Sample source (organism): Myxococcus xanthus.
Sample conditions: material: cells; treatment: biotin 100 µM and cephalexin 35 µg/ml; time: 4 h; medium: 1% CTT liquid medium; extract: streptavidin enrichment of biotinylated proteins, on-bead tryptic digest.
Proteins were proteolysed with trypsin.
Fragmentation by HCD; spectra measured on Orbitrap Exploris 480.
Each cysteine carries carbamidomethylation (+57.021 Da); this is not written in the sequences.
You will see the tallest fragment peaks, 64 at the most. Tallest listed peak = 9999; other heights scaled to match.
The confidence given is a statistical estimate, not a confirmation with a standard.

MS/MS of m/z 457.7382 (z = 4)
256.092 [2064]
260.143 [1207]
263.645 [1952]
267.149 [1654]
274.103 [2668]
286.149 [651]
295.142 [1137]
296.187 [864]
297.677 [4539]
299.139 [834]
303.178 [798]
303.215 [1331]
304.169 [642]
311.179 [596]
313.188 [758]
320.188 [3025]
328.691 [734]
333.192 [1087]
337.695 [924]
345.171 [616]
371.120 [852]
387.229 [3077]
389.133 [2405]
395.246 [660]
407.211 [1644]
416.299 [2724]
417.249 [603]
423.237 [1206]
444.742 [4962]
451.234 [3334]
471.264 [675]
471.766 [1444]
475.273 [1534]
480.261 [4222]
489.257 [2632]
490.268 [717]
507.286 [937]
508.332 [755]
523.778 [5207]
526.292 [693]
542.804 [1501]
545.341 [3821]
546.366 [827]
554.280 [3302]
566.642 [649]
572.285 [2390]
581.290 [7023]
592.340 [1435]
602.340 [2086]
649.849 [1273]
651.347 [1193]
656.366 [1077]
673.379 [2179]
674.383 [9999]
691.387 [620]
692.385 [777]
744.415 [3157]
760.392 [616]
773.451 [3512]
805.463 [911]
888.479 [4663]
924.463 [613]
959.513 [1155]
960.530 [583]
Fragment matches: int DSA-H2O (256.092), b2 (260.143), int FF-CO (267.149), int DSA (274.103), int FF (295.142), y2 (303.215), y5-H2O(2+) (328.691), y5(2+) (337.695), y6(2+) (387.229), int DSAD (389.133), b3 (407.211), y3 (416.299), int KFF (423.237), y7(2+) (444.742), y8(2+) (480.261), y9(2+) (523.778), y4 (545.341), b4 (554.280), y10-H2O(2+) (572.285), y10(2+) (581.290), y5-H2O (656.366), y5 (674.383), y6 (773.451), y7 (888.479), y8 (959.513)
Assignment: MKFFIDSADVEEIRK (prob. 99%)
Modifications: none
Monoisotopic mass: 1826.9237 Da
Explained intensity: 60%
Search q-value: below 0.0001
Taxon: Myxococcus xanthus
Measured neutral mass: 1826.924 Da
Residues whose order the peaks leave open: M1-K2, R14-K15